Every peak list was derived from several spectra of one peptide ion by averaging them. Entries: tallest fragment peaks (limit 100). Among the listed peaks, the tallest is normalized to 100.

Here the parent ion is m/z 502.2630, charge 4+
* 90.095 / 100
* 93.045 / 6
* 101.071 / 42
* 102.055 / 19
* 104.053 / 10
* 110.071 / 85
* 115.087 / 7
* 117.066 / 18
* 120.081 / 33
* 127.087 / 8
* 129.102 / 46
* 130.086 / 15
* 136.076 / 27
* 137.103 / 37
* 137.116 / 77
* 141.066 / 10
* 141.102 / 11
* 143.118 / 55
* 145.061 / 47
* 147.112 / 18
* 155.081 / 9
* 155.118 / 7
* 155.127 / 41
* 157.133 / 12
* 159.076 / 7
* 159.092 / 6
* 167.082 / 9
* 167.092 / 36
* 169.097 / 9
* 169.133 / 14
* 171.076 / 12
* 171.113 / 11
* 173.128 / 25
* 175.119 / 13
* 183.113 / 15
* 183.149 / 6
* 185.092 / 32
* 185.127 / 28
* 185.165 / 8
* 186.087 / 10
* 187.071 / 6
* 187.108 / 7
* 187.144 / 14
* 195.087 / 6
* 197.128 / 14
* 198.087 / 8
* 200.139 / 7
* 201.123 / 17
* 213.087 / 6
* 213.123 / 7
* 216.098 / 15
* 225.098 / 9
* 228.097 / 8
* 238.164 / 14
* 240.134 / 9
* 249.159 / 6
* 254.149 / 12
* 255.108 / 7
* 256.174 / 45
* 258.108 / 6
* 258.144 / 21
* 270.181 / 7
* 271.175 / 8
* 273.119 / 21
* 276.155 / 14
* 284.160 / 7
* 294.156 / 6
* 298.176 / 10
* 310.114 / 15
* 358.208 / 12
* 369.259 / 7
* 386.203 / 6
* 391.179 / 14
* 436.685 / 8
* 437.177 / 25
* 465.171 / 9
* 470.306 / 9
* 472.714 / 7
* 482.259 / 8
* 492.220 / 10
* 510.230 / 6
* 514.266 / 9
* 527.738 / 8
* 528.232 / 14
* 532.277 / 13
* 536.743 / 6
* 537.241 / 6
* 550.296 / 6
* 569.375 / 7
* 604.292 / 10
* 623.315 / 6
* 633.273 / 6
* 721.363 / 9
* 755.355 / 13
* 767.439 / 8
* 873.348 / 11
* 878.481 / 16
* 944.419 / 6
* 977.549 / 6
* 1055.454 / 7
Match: ISGAGIQESH(+57.02)VH(+57.02)DVTITK [doubtful]; else ISGAGIQESHVH(+57.02)D(+57.02)VTITK [doubtful]; else ISGAGIQE(+57.02)SHVH(+57.02)DVTITK [doubtful]; else ISGAGIQESH(+57.02)VHD(+57.02)VTITK [doubtful]
Peak identities for the leading candidate: 101.071 -> immonium Q, 102.055 -> immonium E, 110.071 -> immonium H, 129.102 -> y1-H2O, 130.086 -> y1-NH3, 147.112 -> y1, 173.128 -> a2, 183.113 -> b2-H2O, 201.123 -> b2, 240.134 -> b3-H2O, 258.144 -> b3, 358.208 -> a5, 386.203 -> b5, 510.230 -> b10-H2O++

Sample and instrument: Taxon: Escherichia coli. The fragments were produced by HCD.